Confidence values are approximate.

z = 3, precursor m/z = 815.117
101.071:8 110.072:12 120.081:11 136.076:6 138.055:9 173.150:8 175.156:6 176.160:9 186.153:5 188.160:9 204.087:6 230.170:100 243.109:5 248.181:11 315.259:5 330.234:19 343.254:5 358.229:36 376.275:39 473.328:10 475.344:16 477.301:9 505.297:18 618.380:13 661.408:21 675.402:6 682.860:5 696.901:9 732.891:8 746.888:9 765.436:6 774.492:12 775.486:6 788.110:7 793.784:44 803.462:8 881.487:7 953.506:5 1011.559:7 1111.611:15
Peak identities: none
Best hit: no peptide assigned

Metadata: Sample species: Homo sapiens. Cross-sectional case-control study comparing the corneal stroma proteome of eyes with low versus high myopia, using lenticules removed during small incision lenticule extraction surgery. Nine eyes per group were pooled into three mixtures per group, labelled with TMT and analysed together in one multiplex split into fractions; key proteins were validated by PRM. Sample details: run type: fraction series; material: corneal stroma tissue (surgical lenticule); clinical group: myopia; tmt channels: low myopia (3 pools) and high myopia (3 pools); fraction: fraction 14. The protein sample was treated with trypsin for digestion. Measured on Q Exactive (HCD).